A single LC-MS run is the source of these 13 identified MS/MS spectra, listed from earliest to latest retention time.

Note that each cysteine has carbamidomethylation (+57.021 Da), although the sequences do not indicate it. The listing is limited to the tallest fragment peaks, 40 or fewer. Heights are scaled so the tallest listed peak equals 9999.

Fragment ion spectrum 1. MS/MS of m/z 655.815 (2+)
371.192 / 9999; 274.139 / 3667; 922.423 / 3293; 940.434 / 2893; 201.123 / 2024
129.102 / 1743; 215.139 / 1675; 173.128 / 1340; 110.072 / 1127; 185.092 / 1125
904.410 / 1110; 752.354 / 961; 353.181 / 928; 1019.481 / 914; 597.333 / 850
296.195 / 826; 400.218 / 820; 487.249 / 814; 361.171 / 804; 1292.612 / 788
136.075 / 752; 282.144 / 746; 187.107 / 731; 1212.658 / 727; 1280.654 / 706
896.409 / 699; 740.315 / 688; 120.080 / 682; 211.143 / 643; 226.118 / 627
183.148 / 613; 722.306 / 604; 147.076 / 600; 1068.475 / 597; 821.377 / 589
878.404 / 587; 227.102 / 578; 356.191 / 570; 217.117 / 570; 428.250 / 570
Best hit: LSLEGDHSTPPSA
Match probability: 0.90
Explained peaks: 274.139 -> y3; 371.192 -> y4; 201.123 -> b2; 752.354 -> b7; 940.434 -> b9; 353.181 -> y4-H2O; 296.195 -> b3-H2O; 821.377 -> b8-H2O; 922.423 -> b9-H2O; 1019.481 -> b10-H2O; 173.128 -> a2; 185.092 -> internal PS; 282.144 -> internal PPS; 110.072 -> imm(H)

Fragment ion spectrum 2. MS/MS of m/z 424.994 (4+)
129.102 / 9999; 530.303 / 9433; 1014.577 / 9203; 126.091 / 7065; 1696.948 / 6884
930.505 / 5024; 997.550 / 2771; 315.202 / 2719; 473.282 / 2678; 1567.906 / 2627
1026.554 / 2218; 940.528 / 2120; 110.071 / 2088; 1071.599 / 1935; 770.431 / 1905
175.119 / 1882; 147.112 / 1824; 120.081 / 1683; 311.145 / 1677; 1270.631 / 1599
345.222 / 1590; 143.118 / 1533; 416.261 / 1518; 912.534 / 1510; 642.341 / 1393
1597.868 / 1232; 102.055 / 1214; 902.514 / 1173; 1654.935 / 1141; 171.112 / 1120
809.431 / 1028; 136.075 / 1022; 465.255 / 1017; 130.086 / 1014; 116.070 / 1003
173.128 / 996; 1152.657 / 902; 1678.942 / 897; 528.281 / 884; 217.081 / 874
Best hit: VSEKTPVSEKTPVPAK
Match probability: 0.90
Explained peaks: 147.112 -> y1; 315.202 -> y3; 1152.657 -> y11; 1597.868 -> y15; 642.341 -> b6; 129.102 -> y1-H2O; 130.086 -> y1-NH3; 1696.948 -> p; 102.055 -> imm(E)

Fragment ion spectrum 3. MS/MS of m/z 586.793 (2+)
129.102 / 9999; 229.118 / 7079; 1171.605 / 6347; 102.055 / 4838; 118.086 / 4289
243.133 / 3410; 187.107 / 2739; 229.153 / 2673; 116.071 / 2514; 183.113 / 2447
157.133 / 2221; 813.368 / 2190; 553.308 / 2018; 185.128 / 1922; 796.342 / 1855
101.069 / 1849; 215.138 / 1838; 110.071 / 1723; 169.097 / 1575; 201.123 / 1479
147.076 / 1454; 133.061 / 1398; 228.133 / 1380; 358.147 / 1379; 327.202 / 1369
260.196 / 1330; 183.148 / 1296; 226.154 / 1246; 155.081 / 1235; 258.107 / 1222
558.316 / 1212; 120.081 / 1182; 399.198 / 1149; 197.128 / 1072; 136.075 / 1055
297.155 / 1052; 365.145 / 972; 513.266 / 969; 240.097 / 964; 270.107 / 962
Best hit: ALEQANGELEV
Match probability: 0.90
Explained peaks: 118.086 -> y1; 185.128 -> b2; 513.266 -> b5; 813.368 -> b8; 229.118 -> y2-H2O; 796.342 -> b8-NH3; 157.133 -> a2; 102.055 -> imm(E)

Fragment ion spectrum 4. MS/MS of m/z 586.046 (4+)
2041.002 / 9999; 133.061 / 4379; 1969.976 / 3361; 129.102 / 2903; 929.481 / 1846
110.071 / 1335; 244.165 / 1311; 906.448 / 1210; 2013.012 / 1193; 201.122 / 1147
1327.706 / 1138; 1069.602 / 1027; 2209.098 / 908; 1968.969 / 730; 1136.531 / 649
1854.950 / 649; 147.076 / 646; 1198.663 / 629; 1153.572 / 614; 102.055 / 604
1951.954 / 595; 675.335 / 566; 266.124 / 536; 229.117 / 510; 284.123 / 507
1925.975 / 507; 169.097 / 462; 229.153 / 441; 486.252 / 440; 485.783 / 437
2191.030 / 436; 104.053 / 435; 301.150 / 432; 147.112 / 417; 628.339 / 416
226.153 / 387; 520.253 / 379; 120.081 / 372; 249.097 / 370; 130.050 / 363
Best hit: DLKEKKEVVEEAENGRDAPAN
Match probability: 0.90
Explained peaks: 133.061 -> y1; 301.150 -> y3; 229.117 -> b2; 486.252 -> b4; 485.783 -> b8++; 1198.663 -> b10; 1327.706 -> b11; 1854.950 -> b16; 1969.976 -> b17; 2041.002 -> b18; 2209.098 -> b20; 284.123 -> y3-NH3; 1951.954 -> b17-H2O; 201.122 -> a2; 2013.012 -> a18; 169.097 -> internal AP; 102.055 -> imm(E)

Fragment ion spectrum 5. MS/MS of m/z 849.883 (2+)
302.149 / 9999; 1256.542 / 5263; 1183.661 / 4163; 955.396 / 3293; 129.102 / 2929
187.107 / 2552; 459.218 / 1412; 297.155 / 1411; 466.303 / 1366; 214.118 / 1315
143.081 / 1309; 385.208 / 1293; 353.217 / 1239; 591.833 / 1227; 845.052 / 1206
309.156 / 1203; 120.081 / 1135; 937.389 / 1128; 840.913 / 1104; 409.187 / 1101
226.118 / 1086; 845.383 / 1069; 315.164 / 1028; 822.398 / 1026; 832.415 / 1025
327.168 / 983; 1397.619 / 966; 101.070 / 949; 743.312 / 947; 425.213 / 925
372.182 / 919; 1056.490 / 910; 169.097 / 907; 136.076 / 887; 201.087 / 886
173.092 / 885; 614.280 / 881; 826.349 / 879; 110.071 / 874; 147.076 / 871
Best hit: AAATQPDGKDTPDEPW
Match probability: 0.90
Explained peaks: 302.149 -> y2; 1256.542 -> y11; 143.081 -> b2; 214.118 -> b3; 315.164 -> b4; 1056.490 -> b11; 1397.619 -> b14; 297.155 -> b4-H2O; 425.213 -> b5-H2O; 309.156 -> internal TQP-H2O; 327.168 -> internal TQP; 614.280 -> internal PDGKDT; 101.070 -> imm(Q)

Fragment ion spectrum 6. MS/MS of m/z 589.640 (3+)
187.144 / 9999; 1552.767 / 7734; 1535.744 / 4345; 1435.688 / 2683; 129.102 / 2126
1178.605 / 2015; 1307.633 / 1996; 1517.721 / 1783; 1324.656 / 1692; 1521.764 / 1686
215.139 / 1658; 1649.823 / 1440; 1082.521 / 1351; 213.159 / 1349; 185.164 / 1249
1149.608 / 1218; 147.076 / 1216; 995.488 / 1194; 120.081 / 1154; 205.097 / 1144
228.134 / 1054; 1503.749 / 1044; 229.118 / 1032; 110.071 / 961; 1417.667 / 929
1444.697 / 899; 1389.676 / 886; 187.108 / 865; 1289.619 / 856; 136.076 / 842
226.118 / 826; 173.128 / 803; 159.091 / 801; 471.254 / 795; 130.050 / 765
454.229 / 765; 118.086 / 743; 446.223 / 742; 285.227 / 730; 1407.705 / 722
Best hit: TISEEERKVHSPQQV
Match probability: 0.90
Explained peaks: 118.086 -> y1; 471.254 -> y4; 1552.767 -> y13; 215.139 -> b2; 1521.764 -> b13; 1649.823 -> b14; 228.134 -> y2-H2O; 229.118 -> y2-NH3; 454.229 -> y4-NH3; 1535.744 -> y13-NH3; 1503.749 -> b13-H2O; 187.144 -> a2; 226.118 -> internal PQ; 110.071 -> imm(H)

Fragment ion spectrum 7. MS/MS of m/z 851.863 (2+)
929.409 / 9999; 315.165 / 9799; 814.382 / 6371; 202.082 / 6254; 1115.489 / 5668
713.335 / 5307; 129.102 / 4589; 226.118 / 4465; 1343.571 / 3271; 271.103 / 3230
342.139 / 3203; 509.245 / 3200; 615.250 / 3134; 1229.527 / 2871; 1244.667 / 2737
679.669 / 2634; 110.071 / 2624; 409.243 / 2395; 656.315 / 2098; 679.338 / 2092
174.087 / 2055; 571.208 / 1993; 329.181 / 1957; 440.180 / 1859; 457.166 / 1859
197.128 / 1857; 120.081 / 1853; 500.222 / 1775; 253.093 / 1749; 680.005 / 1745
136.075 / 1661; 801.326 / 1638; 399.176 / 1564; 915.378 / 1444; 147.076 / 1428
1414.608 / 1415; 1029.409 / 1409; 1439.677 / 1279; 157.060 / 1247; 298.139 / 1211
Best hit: NSSANNWDTGFGHPQA
Match probability: 0.99
Explained peaks: 315.165 -> y3; 509.245 -> y5; 656.315 -> y6; 713.335 -> y7; 814.382 -> y8; 929.409 -> y9; 1115.489 -> y10; 1229.527 -> y11; 1343.571 -> y12; 1414.608 -> y13; 202.082 -> b2; 298.139 -> y3-NH3; 271.103 -> b3-H2O; 342.139 -> b4-H2O; 457.166 -> b5-NH3; 571.208 -> b6-NH3; 174.087 -> a2; 226.118 -> internal PQ; 399.176 -> internal GFGH; 110.071 -> imm(H); 120.081 -> imm(F)

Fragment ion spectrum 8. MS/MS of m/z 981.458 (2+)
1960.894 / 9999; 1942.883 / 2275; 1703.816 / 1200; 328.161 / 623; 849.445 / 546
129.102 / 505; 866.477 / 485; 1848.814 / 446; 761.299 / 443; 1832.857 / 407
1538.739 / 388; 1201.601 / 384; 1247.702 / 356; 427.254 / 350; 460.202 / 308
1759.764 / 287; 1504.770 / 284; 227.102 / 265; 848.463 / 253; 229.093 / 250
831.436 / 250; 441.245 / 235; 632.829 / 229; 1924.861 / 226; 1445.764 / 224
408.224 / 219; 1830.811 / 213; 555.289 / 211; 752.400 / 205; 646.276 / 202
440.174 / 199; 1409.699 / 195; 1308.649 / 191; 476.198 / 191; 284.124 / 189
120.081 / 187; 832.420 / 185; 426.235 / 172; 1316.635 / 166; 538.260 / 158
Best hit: EGSRTDDEVVQREEEAI
Match probability: 0.90
Explained peaks: 1201.601 -> y10; 1316.635 -> y11; 1832.857 -> y16; 646.276 -> b6; 761.299 -> b7; 1759.764 -> b15; 1830.811 -> b16

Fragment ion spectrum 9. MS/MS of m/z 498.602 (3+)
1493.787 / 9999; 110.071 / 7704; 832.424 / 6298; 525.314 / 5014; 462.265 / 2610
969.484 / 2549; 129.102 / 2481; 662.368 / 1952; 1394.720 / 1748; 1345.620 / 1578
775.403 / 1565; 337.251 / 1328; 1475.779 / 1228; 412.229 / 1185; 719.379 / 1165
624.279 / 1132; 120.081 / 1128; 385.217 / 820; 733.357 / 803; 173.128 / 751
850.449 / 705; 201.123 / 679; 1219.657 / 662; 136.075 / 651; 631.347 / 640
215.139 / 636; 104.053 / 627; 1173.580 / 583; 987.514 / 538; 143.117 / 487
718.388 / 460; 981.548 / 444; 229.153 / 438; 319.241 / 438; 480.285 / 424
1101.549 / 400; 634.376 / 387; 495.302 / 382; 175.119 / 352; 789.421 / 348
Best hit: RAPSIHGGSGGRGVSV
Match probability: 0.90
Explained peaks: 631.347 -> y7; 718.388 -> y8; 775.403 -> y9; 832.424 -> y10; 969.484 -> y11; 412.229 -> b4; 525.314 -> b5; 662.368 -> b6; 1173.580 -> b13-NH3; 634.376 -> a6; 1493.787 -> p; 173.128 -> internal SI-CO; 201.123 -> internal SI; 110.071 -> imm(H)

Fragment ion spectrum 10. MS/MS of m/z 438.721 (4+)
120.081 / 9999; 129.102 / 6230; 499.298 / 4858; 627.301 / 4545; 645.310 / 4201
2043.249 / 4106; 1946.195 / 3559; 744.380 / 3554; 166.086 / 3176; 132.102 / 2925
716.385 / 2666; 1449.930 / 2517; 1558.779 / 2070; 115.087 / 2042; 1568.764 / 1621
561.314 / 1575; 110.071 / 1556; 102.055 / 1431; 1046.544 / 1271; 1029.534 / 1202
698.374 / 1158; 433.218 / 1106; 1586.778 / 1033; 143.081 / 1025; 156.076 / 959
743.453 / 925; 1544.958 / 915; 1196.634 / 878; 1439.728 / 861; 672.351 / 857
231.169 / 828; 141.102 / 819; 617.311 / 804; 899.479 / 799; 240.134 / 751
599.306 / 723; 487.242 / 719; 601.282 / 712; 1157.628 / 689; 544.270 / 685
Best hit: RFEKPLEEKGEGGEF
Match probability: 0.90
Explained peaks: 166.086 -> y1; 433.218 -> b3; 561.314 -> b4; 1029.534 -> b8; 1157.628 -> b9; 672.351 -> b11++; 1586.778 -> b14; 1196.634 -> b10-H2O; 1439.728 -> b13-H2O; 1568.764 -> b14-H2O; 1558.779 -> a14; 102.055 -> imm(E); 120.081 -> imm(F)

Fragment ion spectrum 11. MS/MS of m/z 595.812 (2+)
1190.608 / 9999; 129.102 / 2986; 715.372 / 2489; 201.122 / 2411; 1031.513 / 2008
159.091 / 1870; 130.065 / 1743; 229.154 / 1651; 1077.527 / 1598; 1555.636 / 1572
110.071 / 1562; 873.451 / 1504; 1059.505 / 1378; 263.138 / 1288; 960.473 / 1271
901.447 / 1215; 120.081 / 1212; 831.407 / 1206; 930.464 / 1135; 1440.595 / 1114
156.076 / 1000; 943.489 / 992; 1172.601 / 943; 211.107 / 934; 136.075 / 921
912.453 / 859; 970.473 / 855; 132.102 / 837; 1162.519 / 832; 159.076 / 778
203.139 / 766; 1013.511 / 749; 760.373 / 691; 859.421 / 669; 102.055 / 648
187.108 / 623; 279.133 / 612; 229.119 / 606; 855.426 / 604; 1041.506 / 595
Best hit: [Acetyl]-SVSRKDWSAL
Match probability: 0.99
Explained peaks: 132.102 -> y1; 203.139 -> y2; 229.119 -> b2; 715.372 -> b6; 901.447 -> b7; 1059.505 -> b9; 211.107 -> b2-H2O; 970.473 -> b8-H2O; 1041.506 -> b9-H2O; 102.055 -> a1; 201.122 -> a2; 873.451 -> a7; 1190.608 -> p; 159.091 -> imm(W)

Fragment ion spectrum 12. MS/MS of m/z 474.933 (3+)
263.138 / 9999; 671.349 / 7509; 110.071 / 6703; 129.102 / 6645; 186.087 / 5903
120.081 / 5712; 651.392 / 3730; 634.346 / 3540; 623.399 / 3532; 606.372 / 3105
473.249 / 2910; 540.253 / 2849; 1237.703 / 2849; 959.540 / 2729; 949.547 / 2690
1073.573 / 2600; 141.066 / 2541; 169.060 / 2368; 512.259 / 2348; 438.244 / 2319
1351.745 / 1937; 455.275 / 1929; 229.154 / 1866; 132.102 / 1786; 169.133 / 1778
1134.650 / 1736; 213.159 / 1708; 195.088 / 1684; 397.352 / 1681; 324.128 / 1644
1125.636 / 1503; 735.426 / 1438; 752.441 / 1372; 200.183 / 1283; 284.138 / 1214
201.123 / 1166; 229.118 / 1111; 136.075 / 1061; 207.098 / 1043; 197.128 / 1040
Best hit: ANLRPVTPTHGFL
Match probability: 0.99
Explained peaks: 132.102 -> y1; 473.249 -> y4; 671.349 -> y6; 1237.703 -> y11; 1351.745 -> y12; 186.087 -> b2; 455.275 -> b4; 651.392 -> b6; 752.441 -> b7; 169.060 -> b2-NH3; 438.244 -> b4-NH3; 623.399 -> a6; 169.133 -> internal PV-CO; 195.088 -> internal HG; 197.128 -> internal PV; 201.123 -> internal VT; 540.253 -> internal PTHGF; 110.071 -> imm(H); 120.081 -> imm(F)

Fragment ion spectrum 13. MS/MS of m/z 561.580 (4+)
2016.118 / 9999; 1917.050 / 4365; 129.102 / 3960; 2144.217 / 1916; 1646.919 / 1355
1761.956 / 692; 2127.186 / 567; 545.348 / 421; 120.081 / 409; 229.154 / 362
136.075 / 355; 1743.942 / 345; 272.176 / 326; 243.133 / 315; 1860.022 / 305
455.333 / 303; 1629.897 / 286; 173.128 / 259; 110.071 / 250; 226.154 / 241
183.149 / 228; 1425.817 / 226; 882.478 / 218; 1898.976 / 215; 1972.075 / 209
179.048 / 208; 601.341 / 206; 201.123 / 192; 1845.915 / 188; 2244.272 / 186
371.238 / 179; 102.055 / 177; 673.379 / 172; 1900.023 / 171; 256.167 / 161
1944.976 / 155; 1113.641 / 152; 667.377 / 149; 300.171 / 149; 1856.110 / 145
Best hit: VKVGVNGFGRIGRLVTRAAIC
Match probability: 0.90
Explained peaks: 179.048 -> y1; 1646.919 -> y15; 1860.022 -> y17; 1917.050 -> y18; 2016.118 -> y19; 2144.217 -> y20; 1629.897 -> y15-NH3; 1743.942 -> y16-NH3; 1900.023 -> y18-NH3; 2127.186 -> y20-NH3; 173.128 -> internal VT-CO; 201.123 -> internal VT; 120.081 -> imm(F)

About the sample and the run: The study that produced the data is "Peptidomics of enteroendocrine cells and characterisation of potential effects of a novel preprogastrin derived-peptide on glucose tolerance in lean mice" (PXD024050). Sample species: Mus musculus. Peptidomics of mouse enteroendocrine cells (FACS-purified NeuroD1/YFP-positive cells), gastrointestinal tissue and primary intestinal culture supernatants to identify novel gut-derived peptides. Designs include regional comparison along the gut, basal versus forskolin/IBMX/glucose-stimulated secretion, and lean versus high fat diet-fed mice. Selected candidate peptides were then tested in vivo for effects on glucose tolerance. The spectra come from peptides that were not subjected to protease digestion. The mass spectrometer used for acquisition was Q Exactive.